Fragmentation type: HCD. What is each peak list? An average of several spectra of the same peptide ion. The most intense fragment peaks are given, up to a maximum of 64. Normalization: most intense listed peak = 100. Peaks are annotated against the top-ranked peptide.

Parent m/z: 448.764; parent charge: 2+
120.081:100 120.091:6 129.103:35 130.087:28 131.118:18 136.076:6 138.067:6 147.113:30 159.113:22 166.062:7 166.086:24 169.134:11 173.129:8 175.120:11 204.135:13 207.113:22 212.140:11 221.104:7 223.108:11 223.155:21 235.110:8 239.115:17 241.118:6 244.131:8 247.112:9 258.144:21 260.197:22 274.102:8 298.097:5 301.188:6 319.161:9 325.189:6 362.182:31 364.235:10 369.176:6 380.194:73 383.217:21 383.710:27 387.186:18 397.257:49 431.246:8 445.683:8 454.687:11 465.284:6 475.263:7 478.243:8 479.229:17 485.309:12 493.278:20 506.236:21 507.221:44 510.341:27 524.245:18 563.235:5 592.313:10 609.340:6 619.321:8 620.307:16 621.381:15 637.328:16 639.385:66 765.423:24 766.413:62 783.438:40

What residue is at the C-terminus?
Lysine, written K.

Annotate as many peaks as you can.
y1 +K (147.113), y2 +I (260.197), y3 +H (397.257), y4 +I (510.341), y5 +E (639.385), y6 +Q(ox) (783.438), b2 +IQ(ox) (258.144), b3 +E (387.186), b5 +IH (637.328), y1-H2O (129.103), y1-NH3 (130.087), y5-H2O (621.381), y6-H2O (765.423), y6-NH3 (766.413), y6-H2O++ (383.217), y6-NH3++ (383.710), b2-NH3 (241.118), b3-H2O (369.176), b5-H2O (619.321), b5-NH3 (620.307), a5 (609.340), int(Q(ox)E) (274.102), int(EIH-H2O) (362.182), int(IHI) (364.235), int(EIH) (380.194), int(EIHI) (493.278), int(Q(ox)EIH) (524.245)

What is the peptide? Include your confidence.
IQ(ox)EIHIK - 99%

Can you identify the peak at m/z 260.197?
m/z: 260.197 | Ion: y2 | Description: the last 2 residues (IK), charge 1+

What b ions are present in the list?
b2, b3 and b5.